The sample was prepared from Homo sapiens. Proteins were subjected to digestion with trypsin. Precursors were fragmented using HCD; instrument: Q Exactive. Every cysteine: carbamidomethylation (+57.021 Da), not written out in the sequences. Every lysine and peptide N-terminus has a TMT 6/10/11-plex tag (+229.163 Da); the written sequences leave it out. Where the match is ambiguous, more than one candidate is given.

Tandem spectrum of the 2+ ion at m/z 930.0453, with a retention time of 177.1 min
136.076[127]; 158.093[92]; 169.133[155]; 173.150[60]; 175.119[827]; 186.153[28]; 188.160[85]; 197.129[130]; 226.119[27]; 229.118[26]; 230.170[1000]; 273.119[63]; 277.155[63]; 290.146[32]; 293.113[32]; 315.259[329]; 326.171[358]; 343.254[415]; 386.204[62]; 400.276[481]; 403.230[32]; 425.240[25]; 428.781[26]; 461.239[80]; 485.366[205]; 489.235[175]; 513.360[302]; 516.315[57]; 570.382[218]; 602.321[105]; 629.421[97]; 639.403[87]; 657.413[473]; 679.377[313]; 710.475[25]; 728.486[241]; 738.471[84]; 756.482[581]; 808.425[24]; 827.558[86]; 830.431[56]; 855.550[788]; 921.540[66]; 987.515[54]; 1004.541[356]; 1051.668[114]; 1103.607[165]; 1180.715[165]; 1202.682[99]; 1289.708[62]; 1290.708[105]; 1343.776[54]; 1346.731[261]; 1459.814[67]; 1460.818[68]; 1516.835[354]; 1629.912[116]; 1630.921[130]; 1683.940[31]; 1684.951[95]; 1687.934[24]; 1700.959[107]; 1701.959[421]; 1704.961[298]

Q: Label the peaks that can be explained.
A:
- y1 +R, 175.12
- y2 +D, 290.15
- y3 +L, 403.23
- y4 +L, 516.32
- y5 +Y, 679.38
- y6 +E, 808.43
- y8 +PV, 1004.54
- y9 +V, 1103.61
- y10 +V, 1202.68
- y11 +S, 1289.71
- y12 +G, 1346.73
- y13 +L, 1459.81
- y14 +G, 1516.84
- b1 +L, 343.25
- b2 +G, 400.28
- b3 +L, 513.36
- b4 +G, 570.38
- b5 +S, 657.41
- b6 +V, 756.48
- b7 +V, 855.55
- b9 +PV, 1051.67
- b10 +E, 1180.72
- b11 +Y, 1343.78
- y1-NH3, 158.09
- y2-NH3, 273.12
- y3-NH3, 386.20
- y8-NH3, 987.52
- b5-H2O, 639.40
- b6-H2O, 738.47
- a1, 315.26
- a3, 485.37
- a5, 629.42
- a6, 728.49
- a7, 827.56
- prec-NH3^2, 921.54
- internal VP-CO, 169.13
- internal VP, 197.13
- internal VE, 229.12
- internal YL, 277.16
- internal EY, 293.11
- internal PVE, 326.17
- internal VPVE, 425.24
- internal PVEY, 489.24
- internal PVEYL, 602.32
- immonium Y, 136.08
- tag ion, 230.17
- y13 iso1, 1460.82

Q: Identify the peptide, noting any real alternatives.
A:
* LGLGSVVPVEYLLDR (confidence 99%)

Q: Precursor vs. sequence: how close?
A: Calc. m/z 930.0456, error -0.3 ppm.

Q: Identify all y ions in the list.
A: y1, y2, y3, y4, y5, y6, y8, y9, y10, y11, y12, y13 and y14.